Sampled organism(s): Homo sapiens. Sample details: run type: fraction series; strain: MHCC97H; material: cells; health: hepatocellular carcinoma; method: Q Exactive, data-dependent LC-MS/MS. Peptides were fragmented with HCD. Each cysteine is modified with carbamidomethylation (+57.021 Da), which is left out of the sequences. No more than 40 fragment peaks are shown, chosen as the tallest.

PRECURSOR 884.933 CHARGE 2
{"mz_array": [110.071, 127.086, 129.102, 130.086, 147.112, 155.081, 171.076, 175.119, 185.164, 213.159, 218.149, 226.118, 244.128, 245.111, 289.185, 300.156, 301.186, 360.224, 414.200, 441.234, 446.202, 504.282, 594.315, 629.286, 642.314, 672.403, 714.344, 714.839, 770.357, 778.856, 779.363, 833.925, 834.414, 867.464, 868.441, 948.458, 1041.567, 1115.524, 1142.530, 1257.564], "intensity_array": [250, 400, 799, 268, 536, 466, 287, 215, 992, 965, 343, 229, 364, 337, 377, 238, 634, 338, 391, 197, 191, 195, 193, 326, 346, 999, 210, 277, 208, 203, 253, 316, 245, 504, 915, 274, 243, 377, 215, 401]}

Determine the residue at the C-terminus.
Lysine, i.e. K.

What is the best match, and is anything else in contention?
  LVEGLN[+0.9840]GHNCSQVAAAK (99%)

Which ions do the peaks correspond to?
a2 at 185.164; b2 at 213.159; y1-H2O at 129.102; y1 at 147.112; y12 at 1257.564; y3 at 289.185; y2 at 218.149; y4 at 360.224; y12++ at 629.286; y9 at 948.458; y1-NH3 at 130.086; y15++ M+1 at 779.363; imm. H at 110.071; y8 at 834.414; internal EGL at 300.156; y11 at 1142.530; y14++ at 714.344; y15++ at 778.856

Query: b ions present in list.
b2.

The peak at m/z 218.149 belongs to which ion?
The ion observed at m/z 218.149 is y2. It represents the last 2 residues (AK), charge 1+.